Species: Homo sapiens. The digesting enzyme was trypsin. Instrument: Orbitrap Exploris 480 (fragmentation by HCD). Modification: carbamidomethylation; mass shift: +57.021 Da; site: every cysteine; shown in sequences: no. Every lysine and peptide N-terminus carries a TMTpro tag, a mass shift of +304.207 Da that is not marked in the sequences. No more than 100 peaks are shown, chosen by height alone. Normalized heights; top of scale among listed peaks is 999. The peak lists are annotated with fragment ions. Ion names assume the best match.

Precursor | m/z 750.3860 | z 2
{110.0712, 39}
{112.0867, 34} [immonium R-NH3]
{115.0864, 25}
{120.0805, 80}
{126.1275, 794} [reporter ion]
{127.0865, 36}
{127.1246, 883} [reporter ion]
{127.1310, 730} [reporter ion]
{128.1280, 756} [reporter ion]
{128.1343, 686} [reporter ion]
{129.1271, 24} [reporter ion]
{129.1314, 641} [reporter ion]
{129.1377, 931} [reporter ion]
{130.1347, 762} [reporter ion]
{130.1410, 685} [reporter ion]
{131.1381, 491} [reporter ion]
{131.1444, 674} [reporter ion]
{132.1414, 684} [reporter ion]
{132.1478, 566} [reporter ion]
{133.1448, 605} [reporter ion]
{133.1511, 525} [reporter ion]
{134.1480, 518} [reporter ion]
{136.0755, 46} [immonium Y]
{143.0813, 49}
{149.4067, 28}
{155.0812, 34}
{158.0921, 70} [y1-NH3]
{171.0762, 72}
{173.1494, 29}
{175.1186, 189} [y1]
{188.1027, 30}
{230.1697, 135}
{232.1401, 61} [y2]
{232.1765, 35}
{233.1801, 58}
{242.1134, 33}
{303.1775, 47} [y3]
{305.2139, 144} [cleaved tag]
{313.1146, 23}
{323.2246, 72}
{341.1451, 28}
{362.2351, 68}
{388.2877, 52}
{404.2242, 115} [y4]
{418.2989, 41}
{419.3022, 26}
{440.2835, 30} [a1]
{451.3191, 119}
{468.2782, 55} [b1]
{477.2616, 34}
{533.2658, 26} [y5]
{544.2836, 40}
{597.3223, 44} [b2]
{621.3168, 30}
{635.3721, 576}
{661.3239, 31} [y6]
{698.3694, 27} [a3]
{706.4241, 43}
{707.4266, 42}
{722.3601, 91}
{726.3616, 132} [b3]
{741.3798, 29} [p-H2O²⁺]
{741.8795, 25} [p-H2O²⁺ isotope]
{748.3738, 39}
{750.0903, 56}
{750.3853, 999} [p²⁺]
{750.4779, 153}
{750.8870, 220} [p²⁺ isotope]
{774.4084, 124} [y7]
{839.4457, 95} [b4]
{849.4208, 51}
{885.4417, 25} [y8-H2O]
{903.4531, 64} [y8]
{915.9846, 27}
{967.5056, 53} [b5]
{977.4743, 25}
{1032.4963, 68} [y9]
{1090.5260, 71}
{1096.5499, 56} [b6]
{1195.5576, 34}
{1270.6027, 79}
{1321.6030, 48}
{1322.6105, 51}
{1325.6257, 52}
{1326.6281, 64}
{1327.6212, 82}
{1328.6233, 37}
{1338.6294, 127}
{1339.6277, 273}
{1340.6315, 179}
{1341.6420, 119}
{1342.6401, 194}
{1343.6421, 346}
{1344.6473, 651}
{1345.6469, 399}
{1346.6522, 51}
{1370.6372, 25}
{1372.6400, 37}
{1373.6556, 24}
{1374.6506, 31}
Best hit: YEELQQ[Deamidated]TAGR
Certainty: 99%
Chemical formula: C58[13C]7H103N15[15N]2O23; Mass error: -0.9 ppm; Bond coverage: 9 of 9; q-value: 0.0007; Protein match: Keratin, type II cytoskeletal 5 (KRT5, P13647); Location: 365-374; Taxon: Homo sapiens